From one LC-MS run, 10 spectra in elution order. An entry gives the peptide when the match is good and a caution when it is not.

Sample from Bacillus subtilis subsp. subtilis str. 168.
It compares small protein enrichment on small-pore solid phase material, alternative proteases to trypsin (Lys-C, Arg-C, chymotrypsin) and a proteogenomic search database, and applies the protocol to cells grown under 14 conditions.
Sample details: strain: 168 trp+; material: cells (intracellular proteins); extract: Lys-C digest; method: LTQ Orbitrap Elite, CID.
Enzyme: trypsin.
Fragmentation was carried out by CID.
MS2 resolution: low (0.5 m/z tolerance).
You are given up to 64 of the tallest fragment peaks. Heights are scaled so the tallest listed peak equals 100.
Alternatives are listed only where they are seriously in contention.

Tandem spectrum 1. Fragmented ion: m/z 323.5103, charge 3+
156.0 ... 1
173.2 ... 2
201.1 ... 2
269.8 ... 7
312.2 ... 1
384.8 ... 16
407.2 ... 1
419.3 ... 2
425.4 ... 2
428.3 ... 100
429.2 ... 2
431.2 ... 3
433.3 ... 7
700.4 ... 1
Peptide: ISDDIIRH, 99%
Ions assigned: 156.0 y1, 173.2 a2, 201.1 b2, 269.8 y4 2+, 312.2 y2, 384.8 y6 2+, 419.3 y7-H2O 2+, 425.4 y3, 428.3 y7 2+, 431.2 b4

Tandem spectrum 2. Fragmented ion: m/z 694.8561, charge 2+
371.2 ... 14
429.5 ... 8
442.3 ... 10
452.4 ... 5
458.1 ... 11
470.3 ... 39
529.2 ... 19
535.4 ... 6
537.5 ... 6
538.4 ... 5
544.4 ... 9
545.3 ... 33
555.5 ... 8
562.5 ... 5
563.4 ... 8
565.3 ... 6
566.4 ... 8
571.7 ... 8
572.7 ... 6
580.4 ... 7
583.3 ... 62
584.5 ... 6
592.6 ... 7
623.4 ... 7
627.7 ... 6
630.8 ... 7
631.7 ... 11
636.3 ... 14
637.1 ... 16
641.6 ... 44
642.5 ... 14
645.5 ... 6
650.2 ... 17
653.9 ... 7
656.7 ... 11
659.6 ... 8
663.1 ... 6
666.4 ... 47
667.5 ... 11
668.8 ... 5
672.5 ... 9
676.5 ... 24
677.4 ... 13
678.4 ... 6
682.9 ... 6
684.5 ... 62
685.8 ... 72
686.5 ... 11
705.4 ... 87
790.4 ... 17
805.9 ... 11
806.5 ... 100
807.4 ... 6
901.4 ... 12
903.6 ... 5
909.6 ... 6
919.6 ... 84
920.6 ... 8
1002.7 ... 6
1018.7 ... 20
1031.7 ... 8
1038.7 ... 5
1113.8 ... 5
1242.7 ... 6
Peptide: GAELVLTPGAEGM(+15.99)K, 98%
Ions assigned: 371.2 b4, 442.3 a5, 452.4 b5-H2O, 470.3 b5, 555.5 a6, 565.3 b6-H2O, 566.4 y11 2+ or b6-NH3, 583.3 b6, 584.5 b6 M+1, 630.8 y12 2+, 666.4 y13 2+ or b7-H2O, 684.5 b7, 685.8 precursor-H2O 2+, 705.4 y7, 806.5 y8, 807.4 y8 M+1, 909.6 b10, 919.6 y9, 920.6 y9 M+1, 1018.7 y10, 1038.7 b11, 1113.8 y11-H2O

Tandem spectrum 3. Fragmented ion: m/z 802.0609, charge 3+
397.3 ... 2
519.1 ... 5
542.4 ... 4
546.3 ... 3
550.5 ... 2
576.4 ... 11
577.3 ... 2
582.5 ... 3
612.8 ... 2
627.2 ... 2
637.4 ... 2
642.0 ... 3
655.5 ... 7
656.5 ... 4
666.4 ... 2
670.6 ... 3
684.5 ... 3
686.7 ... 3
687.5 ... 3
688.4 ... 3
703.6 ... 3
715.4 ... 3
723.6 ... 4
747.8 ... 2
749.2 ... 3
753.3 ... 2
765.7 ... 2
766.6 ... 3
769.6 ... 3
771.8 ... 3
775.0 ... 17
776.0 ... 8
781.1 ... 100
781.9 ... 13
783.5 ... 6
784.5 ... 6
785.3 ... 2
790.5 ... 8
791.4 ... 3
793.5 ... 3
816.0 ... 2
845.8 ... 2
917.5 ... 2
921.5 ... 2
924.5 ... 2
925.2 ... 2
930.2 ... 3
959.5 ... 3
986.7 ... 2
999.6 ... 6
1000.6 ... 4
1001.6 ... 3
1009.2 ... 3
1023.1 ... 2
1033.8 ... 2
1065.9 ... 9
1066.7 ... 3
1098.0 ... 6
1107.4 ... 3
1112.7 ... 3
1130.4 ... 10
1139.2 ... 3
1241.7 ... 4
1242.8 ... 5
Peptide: ALRSEVHNEDMYNAIDLATNK, 99%
Ions assigned: 546.3 y5, 576.4 b10 2+, 793.5 b7, 816.0 b14 2+, 924.5 y16 2+, 959.5 y9

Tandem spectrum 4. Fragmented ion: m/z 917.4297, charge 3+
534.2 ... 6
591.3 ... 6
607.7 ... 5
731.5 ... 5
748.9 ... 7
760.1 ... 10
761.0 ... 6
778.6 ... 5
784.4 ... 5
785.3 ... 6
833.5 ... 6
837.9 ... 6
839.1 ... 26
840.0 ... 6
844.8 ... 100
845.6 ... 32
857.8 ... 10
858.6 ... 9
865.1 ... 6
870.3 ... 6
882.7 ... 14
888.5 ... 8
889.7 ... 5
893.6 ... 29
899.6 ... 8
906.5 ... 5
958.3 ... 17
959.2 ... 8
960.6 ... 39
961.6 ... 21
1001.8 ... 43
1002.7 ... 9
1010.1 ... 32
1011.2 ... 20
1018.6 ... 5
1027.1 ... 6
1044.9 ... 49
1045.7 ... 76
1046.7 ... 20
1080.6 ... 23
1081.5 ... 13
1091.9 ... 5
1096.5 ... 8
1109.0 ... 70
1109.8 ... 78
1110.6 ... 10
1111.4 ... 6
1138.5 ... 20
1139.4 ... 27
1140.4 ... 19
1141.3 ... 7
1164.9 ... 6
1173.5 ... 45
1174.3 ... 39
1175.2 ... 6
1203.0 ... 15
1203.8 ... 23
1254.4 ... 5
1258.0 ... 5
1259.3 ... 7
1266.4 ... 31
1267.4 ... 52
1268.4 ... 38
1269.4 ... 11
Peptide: SMWEGASSEAFADQYEQ(+0.98)LKPSFIK, 55%; SMWEGASSEAFADQ(+0.98)YEQLKPSFIK, 35%
The fragments leave the site open.
Ions assigned, taking the likeliest candidate: 534.2 b4, 748.9 y12 2+, 784.4 y13 2+, 844.8 y22 3+, 857.8 y14 2+, 888.5 y23 3+, 893.6 y15 2+, 958.3 y16 2+, 1001.8 y17 2+, 1044.9 y18 2+, 1080.6 y19 2+ or b19 2+, 1109.0 y20 2+, 1173.5 y21 2+, 1254.4 b12, 1266.4 y22 2+

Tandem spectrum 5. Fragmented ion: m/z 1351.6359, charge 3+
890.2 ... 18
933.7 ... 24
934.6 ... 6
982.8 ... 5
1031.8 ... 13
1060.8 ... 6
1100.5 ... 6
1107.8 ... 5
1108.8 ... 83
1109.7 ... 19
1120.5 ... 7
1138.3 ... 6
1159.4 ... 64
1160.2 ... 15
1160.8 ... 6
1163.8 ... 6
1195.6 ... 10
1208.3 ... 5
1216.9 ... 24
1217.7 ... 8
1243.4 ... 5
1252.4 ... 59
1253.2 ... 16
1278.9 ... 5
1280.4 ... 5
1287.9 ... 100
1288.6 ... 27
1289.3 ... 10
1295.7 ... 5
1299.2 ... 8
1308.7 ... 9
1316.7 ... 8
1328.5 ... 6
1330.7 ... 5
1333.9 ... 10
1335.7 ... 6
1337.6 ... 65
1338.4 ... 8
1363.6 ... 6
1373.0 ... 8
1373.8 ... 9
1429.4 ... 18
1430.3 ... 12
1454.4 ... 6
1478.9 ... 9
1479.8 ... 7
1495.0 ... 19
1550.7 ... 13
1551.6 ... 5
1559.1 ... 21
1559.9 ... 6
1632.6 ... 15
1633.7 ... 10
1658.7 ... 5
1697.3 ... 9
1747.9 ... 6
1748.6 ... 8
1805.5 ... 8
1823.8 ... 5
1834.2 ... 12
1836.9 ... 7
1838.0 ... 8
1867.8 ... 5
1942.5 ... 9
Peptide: AVSEGDTEFQMLAVAADTPGPVSPC(+57.02)GAC(+57.02)RQ(+0.98)VISELC(+57.02)TK, 80%
Ions assigned: 1060.8 y19 2+, 1108.8 y20 2+, 1159.4 y21 2+, 1195.6 b11, 1216.9 y22 2+ or y34-H2O 3+, 1252.4 y23 2+, 1287.9 y24 2+, 1308.7 b12, 1337.6 y25 2+, 1478.9 b14, 1479.8 b14 M+1, 1495.0 y28 2+, 1550.7 y29-NH3 2+ or y29-H2O 2+, 1559.1 y29 2+, 1632.6 y30 2+, 1697.3 y31 2+, 1747.9 y32 2+, 1805.5 y33 2+, 1834.2 y34 2+, 1836.9 b18, 1838.0 b18 M+1

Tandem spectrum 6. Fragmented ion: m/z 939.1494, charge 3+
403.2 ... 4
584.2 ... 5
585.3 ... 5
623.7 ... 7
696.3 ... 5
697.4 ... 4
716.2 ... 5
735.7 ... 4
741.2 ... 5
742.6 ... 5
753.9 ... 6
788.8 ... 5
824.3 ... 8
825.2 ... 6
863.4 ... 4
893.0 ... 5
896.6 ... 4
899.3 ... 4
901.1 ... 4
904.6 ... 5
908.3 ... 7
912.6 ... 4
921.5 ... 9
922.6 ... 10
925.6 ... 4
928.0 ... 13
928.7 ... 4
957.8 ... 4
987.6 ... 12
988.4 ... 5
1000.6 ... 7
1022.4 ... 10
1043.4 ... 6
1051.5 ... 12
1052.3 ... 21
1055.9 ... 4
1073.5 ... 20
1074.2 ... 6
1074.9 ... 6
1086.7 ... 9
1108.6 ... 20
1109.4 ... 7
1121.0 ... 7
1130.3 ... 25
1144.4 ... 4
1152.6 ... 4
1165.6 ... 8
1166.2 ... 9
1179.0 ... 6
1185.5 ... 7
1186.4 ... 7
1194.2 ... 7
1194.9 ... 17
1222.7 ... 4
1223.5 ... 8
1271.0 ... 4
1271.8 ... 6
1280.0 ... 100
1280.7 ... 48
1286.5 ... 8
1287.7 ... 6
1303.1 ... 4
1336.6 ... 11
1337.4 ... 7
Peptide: QNENDIQVN(+0.98)IAGEIDVYSAPVLREK, 50%; QNENDIQ(+0.98)VNIAGEIDVYSAPVLREK, 25%
The fragments leave the site open.
Ions assigned, taking the likeliest candidate: 584.2 b5-NH3, 696.3 b6-H2O, 824.3 b7-H2O or y15 2+, 987.6 y18 2+, 1051.5 y19 2+, 1086.7 b20 2+, 1108.6 y20 2+, 1165.6 y21 2+

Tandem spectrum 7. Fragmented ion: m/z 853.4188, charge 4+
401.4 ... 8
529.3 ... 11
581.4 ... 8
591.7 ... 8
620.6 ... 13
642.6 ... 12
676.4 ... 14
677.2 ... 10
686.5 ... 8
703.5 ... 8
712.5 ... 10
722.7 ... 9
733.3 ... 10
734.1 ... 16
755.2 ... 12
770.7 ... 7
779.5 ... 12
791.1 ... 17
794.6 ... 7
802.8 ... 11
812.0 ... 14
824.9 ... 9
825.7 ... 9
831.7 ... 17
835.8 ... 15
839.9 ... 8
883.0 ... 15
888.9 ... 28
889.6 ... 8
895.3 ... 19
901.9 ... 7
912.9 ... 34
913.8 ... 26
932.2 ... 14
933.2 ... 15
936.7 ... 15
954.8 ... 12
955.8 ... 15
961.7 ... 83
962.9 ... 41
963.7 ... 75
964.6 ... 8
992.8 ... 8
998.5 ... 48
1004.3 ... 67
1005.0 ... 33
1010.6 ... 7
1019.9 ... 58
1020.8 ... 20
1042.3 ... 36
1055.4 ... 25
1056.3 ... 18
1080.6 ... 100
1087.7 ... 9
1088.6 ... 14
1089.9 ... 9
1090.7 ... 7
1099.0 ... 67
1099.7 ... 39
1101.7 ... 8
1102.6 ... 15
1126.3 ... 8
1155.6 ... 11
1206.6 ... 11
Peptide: ATDLQSIQDEISALTDEIDGISN(+0.98)RTEFN(+0.98)GKK, 60%; ATDLQSIQDEISALTDEIDGISNR(+0.98)TEFN(+0.98)GKK, 10%
The fragments leave the site open.
Ions assigned, taking the likeliest candidate: 401.4 b4, 529.3 b5, 733.3 y20 3+, 791.1 y14 2+, 912.9 y16 2+, 961.7 y26 3+, 963.7 y17 2+, 1004.3 y27 3+, 1019.9 y18 2+, 1042.3 y28 3+, 1055.4 y19 2+, 1080.6 y29 3+, 1099.0 y20 2+, 1101.7 b10, 1155.6 y21 2+

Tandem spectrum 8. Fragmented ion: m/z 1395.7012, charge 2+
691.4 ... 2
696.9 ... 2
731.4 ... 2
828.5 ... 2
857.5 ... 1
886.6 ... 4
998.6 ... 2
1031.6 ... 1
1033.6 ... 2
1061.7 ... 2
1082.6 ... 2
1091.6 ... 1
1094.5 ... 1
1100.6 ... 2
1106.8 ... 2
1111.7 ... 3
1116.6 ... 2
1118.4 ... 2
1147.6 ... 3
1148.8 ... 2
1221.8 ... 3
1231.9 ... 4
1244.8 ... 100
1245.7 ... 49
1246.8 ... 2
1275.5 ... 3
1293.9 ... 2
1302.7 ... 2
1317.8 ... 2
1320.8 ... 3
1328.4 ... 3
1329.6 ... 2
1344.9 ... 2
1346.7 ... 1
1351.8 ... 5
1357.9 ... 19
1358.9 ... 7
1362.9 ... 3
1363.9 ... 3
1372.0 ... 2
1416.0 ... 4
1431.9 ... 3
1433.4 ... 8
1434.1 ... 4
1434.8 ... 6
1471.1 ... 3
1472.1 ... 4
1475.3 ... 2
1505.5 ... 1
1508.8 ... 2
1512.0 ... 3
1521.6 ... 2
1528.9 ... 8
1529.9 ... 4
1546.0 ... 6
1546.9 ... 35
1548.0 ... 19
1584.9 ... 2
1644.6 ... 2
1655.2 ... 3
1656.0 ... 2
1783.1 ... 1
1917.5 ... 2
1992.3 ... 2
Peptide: AISDVDASDFDALLIPGGFSPDLLRAD, 90%
Ions assigned: 886.6 y8, 1033.6 y9, 1147.6 y11, 1148.8 y11 M+1, 1244.8 y12, 1245.7 y12 M+1, 1302.7 b13-H2O, 1320.8 b13, 1357.9 y13, 1358.9 y13 M+1, 1416.0 b14-H2O, 1434.1 b14, 1471.1 y14, 1528.9 b15-H2O, 1529.9 b15-H2O M+1, 1546.9 b15, 1548.0 b15 M+1, 1655.2 y16, 1656.0 y16 M+1

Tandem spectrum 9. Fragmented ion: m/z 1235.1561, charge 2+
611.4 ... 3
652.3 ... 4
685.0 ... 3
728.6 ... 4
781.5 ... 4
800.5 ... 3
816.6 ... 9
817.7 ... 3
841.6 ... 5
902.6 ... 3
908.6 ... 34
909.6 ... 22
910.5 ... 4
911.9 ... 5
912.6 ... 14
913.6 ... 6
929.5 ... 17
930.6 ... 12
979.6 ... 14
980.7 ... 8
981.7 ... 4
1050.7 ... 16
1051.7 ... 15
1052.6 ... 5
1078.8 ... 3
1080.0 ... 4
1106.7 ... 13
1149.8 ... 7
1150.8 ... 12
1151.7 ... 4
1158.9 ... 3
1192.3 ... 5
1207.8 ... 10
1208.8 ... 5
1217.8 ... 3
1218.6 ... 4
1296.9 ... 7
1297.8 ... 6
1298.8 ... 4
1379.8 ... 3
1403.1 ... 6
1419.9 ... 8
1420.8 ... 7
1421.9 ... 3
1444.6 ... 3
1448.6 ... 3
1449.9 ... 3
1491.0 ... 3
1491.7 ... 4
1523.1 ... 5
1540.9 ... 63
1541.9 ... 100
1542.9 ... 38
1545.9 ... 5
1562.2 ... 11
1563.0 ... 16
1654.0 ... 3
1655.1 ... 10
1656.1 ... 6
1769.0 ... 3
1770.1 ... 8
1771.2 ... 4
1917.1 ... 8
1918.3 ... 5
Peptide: AILANAFDIPFFVAAPLSTFDTK, 90%
Ions assigned: 611.4 y5, 816.6 b8, 817.7 b8 M+1, 908.6 y8, 909.6 y8 M+1, 912.6 b9-NH3, 913.6 b9-NH3 M+1, 929.5 b9, 930.6 b9 M+1, 979.6 y9, 980.7 y9 M+1, 1050.7 y10, 1149.8 y11, 1296.9 y12, 1297.8 y12 M+1, 1419.9 b13, 1420.8 b13 M+1, 1491.0 b14, 1540.9 y14, 1562.2 b15, 1654.0 y15, 1769.0 y16

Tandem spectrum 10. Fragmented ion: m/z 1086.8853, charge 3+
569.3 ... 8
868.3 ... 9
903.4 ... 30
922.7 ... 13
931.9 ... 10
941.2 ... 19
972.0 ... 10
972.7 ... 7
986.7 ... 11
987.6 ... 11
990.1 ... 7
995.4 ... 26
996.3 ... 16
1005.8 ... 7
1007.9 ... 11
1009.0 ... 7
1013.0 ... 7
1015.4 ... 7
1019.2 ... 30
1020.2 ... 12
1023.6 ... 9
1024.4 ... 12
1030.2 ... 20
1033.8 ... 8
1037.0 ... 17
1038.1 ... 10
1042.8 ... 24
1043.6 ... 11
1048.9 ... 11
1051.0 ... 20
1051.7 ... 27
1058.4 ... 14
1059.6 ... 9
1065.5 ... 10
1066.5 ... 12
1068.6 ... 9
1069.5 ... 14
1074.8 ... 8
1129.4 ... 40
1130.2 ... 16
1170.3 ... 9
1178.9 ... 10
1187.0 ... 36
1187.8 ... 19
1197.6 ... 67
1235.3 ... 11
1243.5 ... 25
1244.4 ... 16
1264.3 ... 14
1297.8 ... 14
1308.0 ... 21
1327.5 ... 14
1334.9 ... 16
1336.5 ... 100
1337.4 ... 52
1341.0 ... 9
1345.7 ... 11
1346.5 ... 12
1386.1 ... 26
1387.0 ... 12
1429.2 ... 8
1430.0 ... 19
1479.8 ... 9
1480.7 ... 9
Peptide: AVETSVGELDGVSAVHVNLEAGKVDVSFDADK at M+1, 70%; AVETSVGELDGVSAVHVN(+0.98)LEAGKVDVSFDADK, 20%
Either deamidation, or the instrument picked a heavier isotope.
Ions assigned, taking the likeliest candidate: 569.3 b6-H2O, 868.3 b9-H2O, 922.7 y17 2+, 972.0 y18 2+, 995.4 y9, 996.3 y9 M+1, 1007.9 y19 2+, 1051.0 y20 2+, 1058.4 b11, 1129.4 y22 2+, 1187.0 y23 2+, 1243.5 y24 2+, 1308.0 y25 2+, 1336.5 y26 2+, 1386.1 y27 2+, 1429.2 y28 2+, 1479.8 y29 2+